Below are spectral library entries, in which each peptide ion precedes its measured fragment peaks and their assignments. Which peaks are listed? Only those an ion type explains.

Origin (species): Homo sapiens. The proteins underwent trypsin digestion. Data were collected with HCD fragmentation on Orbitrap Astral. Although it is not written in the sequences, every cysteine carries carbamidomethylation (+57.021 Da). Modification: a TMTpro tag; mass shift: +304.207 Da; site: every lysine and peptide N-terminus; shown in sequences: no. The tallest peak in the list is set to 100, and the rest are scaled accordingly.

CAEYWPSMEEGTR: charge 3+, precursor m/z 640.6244
pico 136.075 intens. 50 <imm(Y)>;
pico 159.091 intens. 100 <imm(W)>;
pico 333.188 intens. 14 <y3>;
pico 445.201 intens. 13 <y4-NH3>;
pico 453.702 intens. 5 <y8²⁺>;
pico 465.243 intens. 19 <b1>;
pico 665.324 intens. 47 <b3>;
pico 722.311 intens. 12 <y6>;
pico 800.396 intens. 11 <a4>;
pico 809.349 intens. 25 <y7>;
pico 828.387 intens. 40 <b4>;
pico 888.386 intens. 17 <y8-H2O>;
pico 906.396 intens. 98 <y8>
Certainty: secure